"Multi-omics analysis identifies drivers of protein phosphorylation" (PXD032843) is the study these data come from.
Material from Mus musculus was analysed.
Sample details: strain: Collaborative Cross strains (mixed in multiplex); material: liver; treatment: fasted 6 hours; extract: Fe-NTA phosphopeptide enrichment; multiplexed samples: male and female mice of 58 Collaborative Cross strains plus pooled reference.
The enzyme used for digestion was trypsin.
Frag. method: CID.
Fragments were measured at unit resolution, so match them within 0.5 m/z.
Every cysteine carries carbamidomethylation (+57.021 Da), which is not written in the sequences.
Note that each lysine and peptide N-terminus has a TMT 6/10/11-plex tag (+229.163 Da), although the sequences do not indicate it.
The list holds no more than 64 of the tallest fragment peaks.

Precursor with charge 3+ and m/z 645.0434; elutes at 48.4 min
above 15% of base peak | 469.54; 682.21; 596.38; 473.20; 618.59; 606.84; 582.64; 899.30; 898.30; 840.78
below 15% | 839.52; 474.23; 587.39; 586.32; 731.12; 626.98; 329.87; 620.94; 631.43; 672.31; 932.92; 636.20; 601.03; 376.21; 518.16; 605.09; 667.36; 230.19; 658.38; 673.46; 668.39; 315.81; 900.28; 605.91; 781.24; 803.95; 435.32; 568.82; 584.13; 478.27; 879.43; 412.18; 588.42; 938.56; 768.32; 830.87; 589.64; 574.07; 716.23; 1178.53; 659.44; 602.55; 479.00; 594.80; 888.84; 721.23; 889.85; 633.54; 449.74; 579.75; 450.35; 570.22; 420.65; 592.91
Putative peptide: AKPLS[Phospho]PEAQPK [confident, 99%]
Mods: phosphorylation on S5
Molecular formula: C76[13C]12H149N17[15N]3O25P
Theoretical neutral mass: 1932.1054 Da
Intensity explained: 44%
From protein: RNA-binding protein 33 (Rbm33, Q9CXK9)
Organism: Mus musculus
Order not fixed by the main ion series: A1-K2, L4-S5, P6-E7, A8-Q9
Peak identities:
b5-H3PO4++ 469.54
b9-H3PO4++ 682.21
y2 473.20
b7-H3PO4++ 582.64
y6 898.30
b9++ 731.12
b2++ 329.87
b7++ 631.43
y4 672.31
y1 376.21
b2 658.38
y8 1178.53
b2 M+1 659.44